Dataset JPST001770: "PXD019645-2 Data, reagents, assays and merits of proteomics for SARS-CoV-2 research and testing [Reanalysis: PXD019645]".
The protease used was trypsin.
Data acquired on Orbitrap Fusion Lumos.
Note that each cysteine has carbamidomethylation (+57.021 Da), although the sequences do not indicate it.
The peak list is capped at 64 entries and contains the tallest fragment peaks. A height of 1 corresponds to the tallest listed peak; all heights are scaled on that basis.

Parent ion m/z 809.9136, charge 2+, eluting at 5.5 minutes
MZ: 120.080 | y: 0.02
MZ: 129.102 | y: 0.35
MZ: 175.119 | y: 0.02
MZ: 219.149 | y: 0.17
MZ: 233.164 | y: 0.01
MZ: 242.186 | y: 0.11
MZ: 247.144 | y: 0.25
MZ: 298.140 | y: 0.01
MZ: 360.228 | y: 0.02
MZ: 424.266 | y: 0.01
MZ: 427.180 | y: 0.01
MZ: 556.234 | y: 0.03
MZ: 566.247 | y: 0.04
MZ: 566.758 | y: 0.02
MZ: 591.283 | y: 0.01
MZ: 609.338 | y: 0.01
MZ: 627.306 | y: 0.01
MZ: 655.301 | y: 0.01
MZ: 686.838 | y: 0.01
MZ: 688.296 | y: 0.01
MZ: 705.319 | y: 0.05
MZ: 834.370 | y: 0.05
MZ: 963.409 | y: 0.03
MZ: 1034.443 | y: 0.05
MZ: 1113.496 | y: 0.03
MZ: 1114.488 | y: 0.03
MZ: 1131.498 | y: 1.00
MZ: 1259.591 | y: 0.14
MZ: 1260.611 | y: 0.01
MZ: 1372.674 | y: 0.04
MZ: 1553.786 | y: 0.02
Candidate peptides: {"VFLKPAEENSGNASR": "secure"}
PTMs: none
Chemical formula: C69H111N21O24
Calculated monoisotopic mass: 1617.8111 Da
Precursor mass error: +1.0 ppm
Share of listed intensity explained: 80%
Backbone bonds with an ion: 9 of 14
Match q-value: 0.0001
Observed mass: 1617.813 Da
Annotated peaks:
175.119 → y1
591.283 → y6
705.319 → y7
834.370 → y8
963.409 → y9
1034.443 → y10
1131.498 → y11
566.247 → y11++
1259.591 → y12
1372.674 → y13
686.838 → y13++
247.144 → b2
360.228 → b3
688.296 → y7-NH3
1113.496 → y11-H2O
219.149 → a2
242.186 → internal-LK
298.140 → internal-PAE
427.180 → internal-PAEE
120.080 → immonium F